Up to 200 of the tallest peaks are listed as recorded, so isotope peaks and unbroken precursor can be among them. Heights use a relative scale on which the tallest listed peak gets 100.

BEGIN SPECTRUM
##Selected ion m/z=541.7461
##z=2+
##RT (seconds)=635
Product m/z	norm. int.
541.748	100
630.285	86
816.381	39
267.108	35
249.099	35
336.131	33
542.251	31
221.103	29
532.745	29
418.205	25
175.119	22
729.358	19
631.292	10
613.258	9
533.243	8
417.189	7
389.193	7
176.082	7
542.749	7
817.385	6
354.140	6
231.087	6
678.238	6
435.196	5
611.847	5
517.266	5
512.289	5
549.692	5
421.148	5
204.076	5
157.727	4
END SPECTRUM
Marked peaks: y1 175.119; y3 418.205; y5 630.285; y6 729.358; y7 816.381; b2 267.108; b3 354.140; y5-NH3 613.258; b2-H2O 249.099; b3-H2O 336.131; b4-H2O 435.196; prec-H2O++ 532.745; prec++ 541.748; prec-H2O++ isotope 533.243; prec++ isotope 542.251; prec++ 2nd isotope 542.749; y5 isotope 631.292; y7 isotope 817.385
Matches: {"EHSVPDNER": 0.99}
Mods: none; Calculated mass: 1081.4789 Da; Mass error: -1.1 ppm; Bonds covered: 5 of 8; Source protein: RNA-binding region RNP-1 domain-containing protein (DDB_G0291155, Q54F26); Position in protein: 122-130; Species: Dictyostelium discoideum; Residues the ladder does not order: E1-H2, P5-D6, N7-E8

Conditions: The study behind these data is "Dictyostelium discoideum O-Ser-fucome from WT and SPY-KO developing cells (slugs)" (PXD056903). Source species: Dictyostelium discoideum. Anti-FOS antibody bead immunoprecipitation from CHAPS lysate, elution with methylfucoside in urea, reduction, alkylation, LysC/trypsin digestion, C18 cleanup; nanoLC 75 min gradient, Q Exactive Plus, stepped HCD, top 20. Sample details: strain: AX3; genotype: wild type; treatment: immunoprecipitation with anti-O-Ser-fucose antibody; extract: anti-FOS immunoprecipitate. Peptides were produced with trypsin as the protease. Data were collected with HCD fragmentation on Q Exactive Plus.